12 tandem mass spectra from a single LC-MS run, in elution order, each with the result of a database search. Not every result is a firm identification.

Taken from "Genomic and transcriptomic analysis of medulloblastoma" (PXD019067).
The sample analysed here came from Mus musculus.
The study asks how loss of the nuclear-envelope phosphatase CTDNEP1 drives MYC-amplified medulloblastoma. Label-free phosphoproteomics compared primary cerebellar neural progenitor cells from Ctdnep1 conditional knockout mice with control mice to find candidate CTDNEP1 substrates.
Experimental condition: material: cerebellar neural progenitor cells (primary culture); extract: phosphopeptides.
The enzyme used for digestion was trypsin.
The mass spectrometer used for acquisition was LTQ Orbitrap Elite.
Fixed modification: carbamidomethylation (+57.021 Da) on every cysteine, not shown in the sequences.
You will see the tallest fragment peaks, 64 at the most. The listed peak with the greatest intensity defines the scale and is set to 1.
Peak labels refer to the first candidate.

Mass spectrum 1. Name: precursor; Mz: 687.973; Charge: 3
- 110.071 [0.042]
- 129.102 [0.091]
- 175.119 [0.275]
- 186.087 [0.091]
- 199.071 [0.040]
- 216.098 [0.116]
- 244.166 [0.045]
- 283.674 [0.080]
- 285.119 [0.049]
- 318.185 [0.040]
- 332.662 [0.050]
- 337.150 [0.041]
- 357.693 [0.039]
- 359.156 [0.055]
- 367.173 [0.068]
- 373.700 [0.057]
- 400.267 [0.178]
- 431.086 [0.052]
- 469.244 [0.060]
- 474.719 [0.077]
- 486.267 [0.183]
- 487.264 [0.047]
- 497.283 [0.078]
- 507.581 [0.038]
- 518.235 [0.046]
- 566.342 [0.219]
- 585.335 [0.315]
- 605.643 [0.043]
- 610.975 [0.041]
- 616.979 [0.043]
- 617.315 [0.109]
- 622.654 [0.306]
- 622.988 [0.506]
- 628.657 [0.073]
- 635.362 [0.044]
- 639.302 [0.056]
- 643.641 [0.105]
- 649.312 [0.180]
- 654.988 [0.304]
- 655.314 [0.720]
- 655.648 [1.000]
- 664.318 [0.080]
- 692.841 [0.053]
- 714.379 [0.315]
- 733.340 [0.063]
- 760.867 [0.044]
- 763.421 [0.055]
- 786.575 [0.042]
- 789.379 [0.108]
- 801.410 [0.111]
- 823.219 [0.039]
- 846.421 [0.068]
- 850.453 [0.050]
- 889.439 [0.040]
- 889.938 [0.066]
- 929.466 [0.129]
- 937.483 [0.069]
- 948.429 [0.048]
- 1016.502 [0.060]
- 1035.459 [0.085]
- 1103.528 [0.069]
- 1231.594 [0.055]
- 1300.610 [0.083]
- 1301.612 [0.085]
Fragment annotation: {"y1": 175.119, "y3": 400.267, "y5": 664.318, "y5 2+": 332.662, "b4": 486.267, "b5": 585.335, "b6": 714.379, "b6 2+": 357.693, "b7": 801.410, "b8": 929.466, "b9": 1016.502, "b10": 1103.528, "b11": 1231.594, "y5-H3PO4": 566.342, "y5-H3PO4 2+": 283.674, "y6-H3PO4": 733.340, "y6-H3PO4 2+": 367.173, "y8-H3PO4": 948.429, "y8-H3PO4 2+": 474.719, "y9-H3PO4": 1035.459, "y9-H3PO4 2+": 518.235, "b4-NH3": 469.244, "b12-H3PO4": 1300.610, "precursor-H3PO4 3+": 655.314, "SQ internal": 216.098, "precursor-H3PO4 3+ isotope": 655.648, "b12-H3PO4 isotope": 1301.612}
Best hit: RETVVESQSSQS[+79.9663]PS[+79.9663]PKR
Probability correct: 99%

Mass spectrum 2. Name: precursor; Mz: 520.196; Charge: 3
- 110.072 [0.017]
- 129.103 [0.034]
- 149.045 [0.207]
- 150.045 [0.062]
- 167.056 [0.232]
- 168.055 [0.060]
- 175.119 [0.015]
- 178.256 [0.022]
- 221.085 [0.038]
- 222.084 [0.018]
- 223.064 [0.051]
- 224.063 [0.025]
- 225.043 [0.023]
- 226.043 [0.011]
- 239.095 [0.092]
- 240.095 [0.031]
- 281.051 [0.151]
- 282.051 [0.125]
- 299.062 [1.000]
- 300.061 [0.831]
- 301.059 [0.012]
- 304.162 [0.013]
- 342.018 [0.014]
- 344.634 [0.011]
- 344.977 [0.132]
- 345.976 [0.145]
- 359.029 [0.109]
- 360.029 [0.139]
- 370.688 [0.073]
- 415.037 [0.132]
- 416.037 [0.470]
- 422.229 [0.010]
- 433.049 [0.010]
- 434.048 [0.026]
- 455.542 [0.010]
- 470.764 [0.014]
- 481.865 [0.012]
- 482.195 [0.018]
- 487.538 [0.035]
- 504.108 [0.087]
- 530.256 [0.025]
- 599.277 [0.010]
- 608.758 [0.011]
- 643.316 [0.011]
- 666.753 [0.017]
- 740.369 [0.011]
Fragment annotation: {"y1": 175.119, "y2": 304.162, "y4": 530.256, "y5-H3PO4": 599.277, "y11-H3PO4 2+": 666.753, "precursor-H3PO4 3+": 487.538, "imm(H)": 110.072}
Best hit: KGS[+79.9663]WGHES[+79.9663]PEER
Probability correct: 90%

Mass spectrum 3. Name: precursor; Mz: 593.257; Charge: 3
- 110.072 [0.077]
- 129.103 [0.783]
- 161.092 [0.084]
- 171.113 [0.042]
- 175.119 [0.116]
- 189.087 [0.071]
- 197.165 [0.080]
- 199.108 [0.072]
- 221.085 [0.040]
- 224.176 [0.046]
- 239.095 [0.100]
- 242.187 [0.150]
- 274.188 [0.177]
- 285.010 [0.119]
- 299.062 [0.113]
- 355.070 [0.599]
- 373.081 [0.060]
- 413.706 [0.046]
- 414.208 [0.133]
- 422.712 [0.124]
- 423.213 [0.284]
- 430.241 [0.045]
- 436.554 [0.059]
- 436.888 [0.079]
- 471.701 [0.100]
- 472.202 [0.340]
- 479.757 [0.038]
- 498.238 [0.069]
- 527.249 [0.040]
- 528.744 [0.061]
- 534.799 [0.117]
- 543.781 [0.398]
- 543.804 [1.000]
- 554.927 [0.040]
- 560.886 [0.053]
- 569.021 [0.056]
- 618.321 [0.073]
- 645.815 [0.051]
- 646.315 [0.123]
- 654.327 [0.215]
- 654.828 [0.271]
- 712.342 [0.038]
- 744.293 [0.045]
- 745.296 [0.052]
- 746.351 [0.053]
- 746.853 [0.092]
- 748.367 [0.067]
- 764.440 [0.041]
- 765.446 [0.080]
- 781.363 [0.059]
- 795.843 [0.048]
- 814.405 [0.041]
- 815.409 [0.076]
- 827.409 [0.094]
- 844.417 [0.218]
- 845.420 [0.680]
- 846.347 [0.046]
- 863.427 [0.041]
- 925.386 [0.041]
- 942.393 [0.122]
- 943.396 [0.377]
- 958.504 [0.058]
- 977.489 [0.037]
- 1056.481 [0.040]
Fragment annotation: {"y1": 175.119, "y2": 274.188, "y5": 618.321, "y11 2+": 654.327, "b2": 189.087, "y11-NH3 2+": 645.815, "y13-H3PO4 2+": 746.351, "a2": 161.092, "imm(H)": 110.072, "y11 2+ isotope": 654.828, "y13-H3PO4 2+ isotope": 746.853}
Best hit: TSS[+79.9663]DPNLNNHSQEVR
Probability correct: 90%

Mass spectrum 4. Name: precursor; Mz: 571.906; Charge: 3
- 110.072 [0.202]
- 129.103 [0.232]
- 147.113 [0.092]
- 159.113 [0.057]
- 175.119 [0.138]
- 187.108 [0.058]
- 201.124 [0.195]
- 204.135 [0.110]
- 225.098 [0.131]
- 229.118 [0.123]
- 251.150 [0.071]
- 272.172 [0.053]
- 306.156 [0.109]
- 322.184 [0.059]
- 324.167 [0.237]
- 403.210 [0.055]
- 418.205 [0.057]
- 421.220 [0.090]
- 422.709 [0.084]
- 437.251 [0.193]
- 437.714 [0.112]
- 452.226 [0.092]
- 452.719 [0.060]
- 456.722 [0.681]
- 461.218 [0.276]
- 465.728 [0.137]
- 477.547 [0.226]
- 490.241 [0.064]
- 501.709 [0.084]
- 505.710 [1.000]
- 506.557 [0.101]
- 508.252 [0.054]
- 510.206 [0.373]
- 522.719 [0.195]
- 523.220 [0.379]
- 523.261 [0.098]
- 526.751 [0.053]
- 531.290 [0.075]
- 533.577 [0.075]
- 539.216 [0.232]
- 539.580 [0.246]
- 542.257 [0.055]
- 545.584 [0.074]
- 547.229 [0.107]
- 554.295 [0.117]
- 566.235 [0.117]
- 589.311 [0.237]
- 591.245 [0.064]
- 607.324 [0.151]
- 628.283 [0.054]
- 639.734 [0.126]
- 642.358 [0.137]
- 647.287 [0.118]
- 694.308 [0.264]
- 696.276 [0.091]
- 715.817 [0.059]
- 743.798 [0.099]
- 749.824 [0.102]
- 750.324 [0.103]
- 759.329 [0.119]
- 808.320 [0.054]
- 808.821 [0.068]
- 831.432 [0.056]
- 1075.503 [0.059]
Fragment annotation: {"y1": 175.119, "y3": 418.205, "y4": 531.290, "y7": 831.432, "y9": 1075.503, "b2": 229.118, "y5-NH3": 642.358, "y12-H3PO4 2+": 694.308, "a2": 201.124, "precursor-NH3 3+": 566.235}
Best hit: VENES[+79.9663]DEGDKIQDR
Probability correct: 90%

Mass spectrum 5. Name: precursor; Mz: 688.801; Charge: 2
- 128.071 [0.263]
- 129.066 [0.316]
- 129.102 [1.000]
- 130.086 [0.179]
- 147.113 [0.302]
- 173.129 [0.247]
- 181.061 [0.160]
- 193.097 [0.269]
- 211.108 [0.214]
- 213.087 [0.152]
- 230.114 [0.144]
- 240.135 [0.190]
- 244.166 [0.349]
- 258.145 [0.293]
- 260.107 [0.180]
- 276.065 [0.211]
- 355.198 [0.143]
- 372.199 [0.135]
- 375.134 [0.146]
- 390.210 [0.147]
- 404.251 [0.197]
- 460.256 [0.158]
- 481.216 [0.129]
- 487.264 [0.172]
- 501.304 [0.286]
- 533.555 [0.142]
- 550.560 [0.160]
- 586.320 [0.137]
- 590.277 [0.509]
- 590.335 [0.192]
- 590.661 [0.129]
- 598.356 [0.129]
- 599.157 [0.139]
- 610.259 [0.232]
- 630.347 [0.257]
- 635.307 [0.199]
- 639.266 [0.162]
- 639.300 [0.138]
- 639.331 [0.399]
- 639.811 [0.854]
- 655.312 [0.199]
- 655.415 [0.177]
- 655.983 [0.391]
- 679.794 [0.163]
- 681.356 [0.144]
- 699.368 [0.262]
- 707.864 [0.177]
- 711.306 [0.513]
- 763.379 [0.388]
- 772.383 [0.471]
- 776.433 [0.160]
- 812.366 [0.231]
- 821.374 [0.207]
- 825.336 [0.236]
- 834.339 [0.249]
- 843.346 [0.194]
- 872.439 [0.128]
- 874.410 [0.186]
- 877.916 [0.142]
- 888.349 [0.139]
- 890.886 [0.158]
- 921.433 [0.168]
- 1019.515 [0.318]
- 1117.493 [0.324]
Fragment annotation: {"y1": 147.113, "y2": 244.166, "y7": 874.410, "y9": 1117.493, "y10 2+": 639.266, "b2": 260.107, "b3": 375.134, "y1-H2O": 129.102, "y1-NH3": 130.086, "y4-H3PO4": 460.256, "y7-H3PO4": 776.433, "y9-H3PO4": 1019.515, "y10-H3PO4 2+": 590.277, "precursor-H3PO4 2+": 639.811, "precursor-H2O 2+": 679.794}
Best hit: VCDQTSKFS[+79.9663]PK
Probability correct: 90%
Alternative assignments: VCDQTS[+79.9663]KFSPK (confidence 5%)
The fragments leave the site open.

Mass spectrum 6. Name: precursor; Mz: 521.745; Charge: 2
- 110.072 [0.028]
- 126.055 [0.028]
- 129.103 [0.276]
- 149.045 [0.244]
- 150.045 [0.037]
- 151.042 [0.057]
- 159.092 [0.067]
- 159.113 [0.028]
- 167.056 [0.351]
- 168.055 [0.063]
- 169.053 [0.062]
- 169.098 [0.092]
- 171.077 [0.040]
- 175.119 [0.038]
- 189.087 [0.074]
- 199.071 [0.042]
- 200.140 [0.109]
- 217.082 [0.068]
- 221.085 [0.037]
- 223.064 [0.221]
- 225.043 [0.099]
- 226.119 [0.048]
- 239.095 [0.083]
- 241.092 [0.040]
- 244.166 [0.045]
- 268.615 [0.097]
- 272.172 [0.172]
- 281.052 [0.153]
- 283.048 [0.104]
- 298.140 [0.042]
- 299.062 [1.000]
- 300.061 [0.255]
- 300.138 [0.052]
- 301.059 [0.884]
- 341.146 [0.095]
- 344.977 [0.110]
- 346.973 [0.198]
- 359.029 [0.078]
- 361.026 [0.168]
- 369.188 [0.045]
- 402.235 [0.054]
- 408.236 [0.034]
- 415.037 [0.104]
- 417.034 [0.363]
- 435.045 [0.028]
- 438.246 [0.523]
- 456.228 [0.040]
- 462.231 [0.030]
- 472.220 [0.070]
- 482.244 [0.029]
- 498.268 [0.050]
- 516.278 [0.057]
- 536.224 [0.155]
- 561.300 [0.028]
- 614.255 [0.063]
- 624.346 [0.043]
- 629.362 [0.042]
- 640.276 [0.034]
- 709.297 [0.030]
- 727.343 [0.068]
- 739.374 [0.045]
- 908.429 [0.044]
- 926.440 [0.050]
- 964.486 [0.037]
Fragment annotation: {"y5": 614.255, "y6": 727.343, "b2": 217.082, "y1-H2O": 129.103, "y4-H3PO4": 402.235, "y5-H3PO4": 516.278, "y6-H3PO4": 629.362, "y8-H3PO4 2+": 408.236, "b2-H2O": 199.071, "b3-H2O": 298.140, "a2": 189.087}
Best hit: ESVLNSS[+79.9663]VK
Probability correct: 50%
Alternative assignments: ESVLNS[+79.9663]SVK (confidence 40%)
The fragments leave the site open.

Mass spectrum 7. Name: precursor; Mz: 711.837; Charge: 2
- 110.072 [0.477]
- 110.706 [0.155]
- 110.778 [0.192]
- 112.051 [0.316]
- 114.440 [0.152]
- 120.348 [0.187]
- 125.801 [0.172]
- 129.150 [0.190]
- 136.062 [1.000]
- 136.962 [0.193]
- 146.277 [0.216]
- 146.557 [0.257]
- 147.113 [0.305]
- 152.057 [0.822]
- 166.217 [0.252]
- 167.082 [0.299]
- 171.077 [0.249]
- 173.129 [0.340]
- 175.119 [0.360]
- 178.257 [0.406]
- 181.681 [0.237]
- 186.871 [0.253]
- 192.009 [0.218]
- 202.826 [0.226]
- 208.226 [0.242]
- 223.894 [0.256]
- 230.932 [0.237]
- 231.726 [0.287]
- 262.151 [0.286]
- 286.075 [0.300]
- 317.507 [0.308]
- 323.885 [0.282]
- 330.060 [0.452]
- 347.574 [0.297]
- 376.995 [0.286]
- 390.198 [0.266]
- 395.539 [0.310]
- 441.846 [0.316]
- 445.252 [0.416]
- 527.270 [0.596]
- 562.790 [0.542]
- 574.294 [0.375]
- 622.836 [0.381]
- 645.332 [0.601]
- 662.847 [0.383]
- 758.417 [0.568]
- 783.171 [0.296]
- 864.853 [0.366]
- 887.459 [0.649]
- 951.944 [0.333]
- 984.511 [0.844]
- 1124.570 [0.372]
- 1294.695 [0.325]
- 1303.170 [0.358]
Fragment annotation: {"y1": 175.119, "y5": 445.252, "y6": 574.294, "y7": 645.332, "y8": 758.417, "y9": 887.459, "y10": 984.511, "y11-H3PO4 2+": 527.270, "y12-H3PO4": 1124.570, "y12-H3PO4 2+": 562.790, "a2": 173.129, "precursor-H3PO4 2+": 662.847}
Best hit: VTAS[+79.9663]PELAEAAAGR
Probability correct: 99%

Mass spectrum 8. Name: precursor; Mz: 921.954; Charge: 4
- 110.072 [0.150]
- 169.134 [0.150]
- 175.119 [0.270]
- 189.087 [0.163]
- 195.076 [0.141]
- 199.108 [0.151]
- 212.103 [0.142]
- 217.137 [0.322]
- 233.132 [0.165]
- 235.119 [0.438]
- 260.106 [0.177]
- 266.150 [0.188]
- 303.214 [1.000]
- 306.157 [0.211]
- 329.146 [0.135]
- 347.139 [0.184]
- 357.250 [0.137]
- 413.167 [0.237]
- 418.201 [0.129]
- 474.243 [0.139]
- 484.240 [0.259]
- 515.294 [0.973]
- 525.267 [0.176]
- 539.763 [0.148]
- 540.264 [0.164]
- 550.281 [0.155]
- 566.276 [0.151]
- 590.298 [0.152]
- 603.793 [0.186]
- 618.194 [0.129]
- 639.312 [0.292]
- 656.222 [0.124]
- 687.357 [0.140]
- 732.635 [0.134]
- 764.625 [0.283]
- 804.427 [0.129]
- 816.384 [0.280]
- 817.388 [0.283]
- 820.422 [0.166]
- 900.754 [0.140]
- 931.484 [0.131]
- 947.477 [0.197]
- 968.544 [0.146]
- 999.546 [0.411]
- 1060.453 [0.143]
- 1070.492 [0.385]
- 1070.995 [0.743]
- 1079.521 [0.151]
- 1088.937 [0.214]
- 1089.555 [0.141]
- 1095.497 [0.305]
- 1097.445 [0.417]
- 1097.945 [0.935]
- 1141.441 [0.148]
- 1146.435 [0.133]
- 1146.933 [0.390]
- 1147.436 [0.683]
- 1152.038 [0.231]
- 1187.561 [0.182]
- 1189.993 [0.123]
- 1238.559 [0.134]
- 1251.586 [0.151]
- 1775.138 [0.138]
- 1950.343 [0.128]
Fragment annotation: {"y3": 357.250, "y10": 968.544, "b22 2+": 1095.497, "b23 2+": 1152.038, "b24 2+": 1187.561, "b25 2+": 1251.586, "b8-H3PO4": 639.312}
Best hit: S[+79.9663]LDGAAAAESTDRSPRPTSAPAIAQSQVTEGPGAPIK
Probability correct: 40%
Alternative assignments: SLDGAAAAESTDRS[+79.9663]PRPTSAPAIAQSQVTEGPGAPIK (confidence 10%); SLDGAAAAESTDRSPRPTS[+79.9663]APAIAQSQVTEGPGAPIK (confidence 5%); anything else (confidence 45%)
The fragments leave the site open.

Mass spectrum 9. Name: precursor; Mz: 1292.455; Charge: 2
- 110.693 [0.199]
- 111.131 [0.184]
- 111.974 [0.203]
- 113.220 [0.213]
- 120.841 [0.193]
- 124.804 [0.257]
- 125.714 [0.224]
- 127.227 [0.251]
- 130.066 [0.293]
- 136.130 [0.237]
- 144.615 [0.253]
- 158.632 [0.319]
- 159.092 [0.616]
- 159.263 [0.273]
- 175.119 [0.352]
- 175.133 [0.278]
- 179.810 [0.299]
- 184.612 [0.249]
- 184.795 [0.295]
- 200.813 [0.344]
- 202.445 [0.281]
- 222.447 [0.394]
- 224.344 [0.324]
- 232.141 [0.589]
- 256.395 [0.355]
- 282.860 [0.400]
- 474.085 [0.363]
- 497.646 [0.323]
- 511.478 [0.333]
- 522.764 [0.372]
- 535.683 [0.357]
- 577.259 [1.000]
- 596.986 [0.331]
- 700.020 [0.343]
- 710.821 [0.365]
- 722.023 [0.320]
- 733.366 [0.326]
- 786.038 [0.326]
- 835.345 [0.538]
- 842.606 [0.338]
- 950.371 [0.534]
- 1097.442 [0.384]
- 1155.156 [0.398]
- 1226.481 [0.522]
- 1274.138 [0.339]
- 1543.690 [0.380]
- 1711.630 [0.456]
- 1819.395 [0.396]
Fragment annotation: {"y1": 175.119, "y2": 232.141, "y5": 577.259, "y7": 835.345, "y8": 950.371, "y9": 1097.442, "y10": 1226.481, "y14-H3PO4": 1711.630, "imm(W)": 159.092}
Best hit: TEDGGWEWS[+79.9663]DDEFDEESEEGR
Probability correct: 90%

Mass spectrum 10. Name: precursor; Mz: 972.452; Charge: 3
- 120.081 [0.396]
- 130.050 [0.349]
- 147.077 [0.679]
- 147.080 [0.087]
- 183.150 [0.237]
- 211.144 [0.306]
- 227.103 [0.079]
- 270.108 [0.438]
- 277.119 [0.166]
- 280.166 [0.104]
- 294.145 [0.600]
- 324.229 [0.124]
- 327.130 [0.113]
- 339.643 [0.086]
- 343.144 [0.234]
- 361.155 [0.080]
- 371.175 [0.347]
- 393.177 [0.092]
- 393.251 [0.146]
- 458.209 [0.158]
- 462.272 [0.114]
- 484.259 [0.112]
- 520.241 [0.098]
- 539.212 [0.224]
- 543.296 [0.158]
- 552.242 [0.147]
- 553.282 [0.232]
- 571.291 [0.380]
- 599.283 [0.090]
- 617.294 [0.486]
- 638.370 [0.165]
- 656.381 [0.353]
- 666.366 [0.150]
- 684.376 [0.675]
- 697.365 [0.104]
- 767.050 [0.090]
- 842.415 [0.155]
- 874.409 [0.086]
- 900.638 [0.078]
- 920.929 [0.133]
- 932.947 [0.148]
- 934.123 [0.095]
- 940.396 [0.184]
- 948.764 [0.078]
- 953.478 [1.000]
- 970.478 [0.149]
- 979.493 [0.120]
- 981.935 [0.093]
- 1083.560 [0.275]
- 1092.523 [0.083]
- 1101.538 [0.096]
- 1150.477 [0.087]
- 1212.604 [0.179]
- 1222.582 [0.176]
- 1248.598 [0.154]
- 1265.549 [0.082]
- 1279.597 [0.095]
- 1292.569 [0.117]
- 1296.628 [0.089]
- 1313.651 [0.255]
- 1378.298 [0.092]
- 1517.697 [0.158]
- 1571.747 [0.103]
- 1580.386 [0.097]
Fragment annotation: {"y1": 147.077, "y2": 294.145, "y4": 520.241, "y5": 617.294, "y7": 940.396, "y17 2+": 981.935, "b2": 211.144, "b3": 324.229, "b4": 484.259, "b5": 571.291, "b6": 684.376, "b9": 953.478, "b12": 1222.582, "b13": 1279.597, "y1-NH3": 130.050, "y2-NH3": 277.119, "y5-H2O": 599.283, "y7-H3PO4": 842.415, "y8-H3PO4": 970.478, "y9-H3PO4": 1083.560, "y10-H3PO4": 1212.604, "y10-H2O": 1292.569, "y11-H3PO4": 1313.651, "y17-H3PO4 2+": 932.947, "b5-H2O": 553.282, "b6-H2O": 666.366, "a2": 183.150, "a5": 543.296, "a6": 656.381, "PE internal": 227.103, "PGD internal": 270.108, "GDPG internal": 327.130, "LCS-H2O internal": 343.144, "LCS internal": 361.155, "PLC internal": 371.175, "PLCS internal": 458.209, "PGDPGD internal": 539.212, "PGDGPQ internal": 552.242, "imm(F)": 120.081}
Best hit: LPLCSLPGDPGDGPQTELQRS[+79.9663]PPEFQ
Probability correct: 99%

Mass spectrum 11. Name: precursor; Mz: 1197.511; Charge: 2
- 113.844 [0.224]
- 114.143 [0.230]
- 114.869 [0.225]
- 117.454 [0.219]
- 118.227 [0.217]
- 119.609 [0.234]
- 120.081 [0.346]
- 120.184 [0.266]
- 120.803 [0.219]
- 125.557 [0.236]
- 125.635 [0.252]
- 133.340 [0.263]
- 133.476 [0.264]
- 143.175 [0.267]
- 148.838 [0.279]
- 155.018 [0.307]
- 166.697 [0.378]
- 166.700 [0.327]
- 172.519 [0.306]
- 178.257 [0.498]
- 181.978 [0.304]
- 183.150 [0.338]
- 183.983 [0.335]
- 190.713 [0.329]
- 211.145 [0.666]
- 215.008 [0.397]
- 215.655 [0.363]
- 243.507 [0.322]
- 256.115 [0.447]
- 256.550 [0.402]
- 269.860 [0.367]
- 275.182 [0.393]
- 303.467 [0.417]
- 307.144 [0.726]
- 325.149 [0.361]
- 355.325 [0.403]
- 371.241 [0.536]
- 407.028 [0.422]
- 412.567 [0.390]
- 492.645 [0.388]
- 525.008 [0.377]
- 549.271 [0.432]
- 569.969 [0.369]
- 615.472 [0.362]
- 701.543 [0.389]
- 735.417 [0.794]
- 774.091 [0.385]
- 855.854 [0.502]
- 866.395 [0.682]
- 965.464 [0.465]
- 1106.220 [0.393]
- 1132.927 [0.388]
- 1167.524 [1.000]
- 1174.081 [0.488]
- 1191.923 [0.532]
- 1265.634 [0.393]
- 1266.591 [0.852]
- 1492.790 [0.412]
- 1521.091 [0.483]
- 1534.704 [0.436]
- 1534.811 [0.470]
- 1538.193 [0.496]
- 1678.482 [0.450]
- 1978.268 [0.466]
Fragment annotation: {"y2": 307.144, "y4": 549.271, "y7": 866.395, "y8": 965.464, "y10": 1167.524, "y11": 1266.591}
Best hit: IISENS[+79.9663]MDSAVSDVTSELECK
Probability correct: 40%
Alternative assignments: IISENSMDS[+79.9663]AVSDVTSELECK (confidence 30%); IIS[+79.9663]ENSMDSAVSDVTSELECK (confidence 20%)
The fragments leave the site open.

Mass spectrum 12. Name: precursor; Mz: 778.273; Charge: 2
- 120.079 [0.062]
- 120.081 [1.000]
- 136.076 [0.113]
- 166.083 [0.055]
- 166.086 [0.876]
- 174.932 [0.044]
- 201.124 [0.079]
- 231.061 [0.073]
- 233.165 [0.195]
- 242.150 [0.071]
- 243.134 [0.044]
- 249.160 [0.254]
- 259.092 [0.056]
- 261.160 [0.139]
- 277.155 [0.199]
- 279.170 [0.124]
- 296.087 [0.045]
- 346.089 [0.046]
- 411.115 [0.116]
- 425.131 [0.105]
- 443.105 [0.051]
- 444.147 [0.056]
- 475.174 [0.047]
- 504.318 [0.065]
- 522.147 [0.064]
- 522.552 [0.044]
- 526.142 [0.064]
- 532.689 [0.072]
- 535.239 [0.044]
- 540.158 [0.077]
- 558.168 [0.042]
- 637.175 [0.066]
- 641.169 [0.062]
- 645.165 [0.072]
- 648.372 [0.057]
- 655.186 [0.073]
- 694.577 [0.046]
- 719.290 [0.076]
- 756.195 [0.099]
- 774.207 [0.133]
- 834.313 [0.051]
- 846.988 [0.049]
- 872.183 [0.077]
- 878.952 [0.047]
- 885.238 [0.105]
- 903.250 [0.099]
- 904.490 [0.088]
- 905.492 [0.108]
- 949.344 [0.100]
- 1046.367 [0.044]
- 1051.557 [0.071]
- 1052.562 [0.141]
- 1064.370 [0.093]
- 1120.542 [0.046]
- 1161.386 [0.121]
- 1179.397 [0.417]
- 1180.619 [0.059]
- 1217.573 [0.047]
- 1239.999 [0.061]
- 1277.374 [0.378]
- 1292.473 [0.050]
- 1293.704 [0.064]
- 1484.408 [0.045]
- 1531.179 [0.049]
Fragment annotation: {"y1": 166.086, "y2": 279.170, "b2": 277.155, "b4": 535.239, "b10": 1277.374, "y2-H2O": 261.160, "b6-H3PO4": 719.290, "b7-H3PO4": 834.313, "b8-H3PO4": 949.344, "b9-H3PO4": 1064.370, "b10-H3PO4": 1179.397, "b11-H3PO4": 1292.473, "a2": 249.160, "DD internal": 231.061, "LE internal": 243.134, "EE internal": 259.092, "DDD internal": 346.089, "imm(F)": 120.081, "imm(Y)": 136.076}
Best hit: YLEES[+79.9663]DDDDDLF
Probability correct: 99%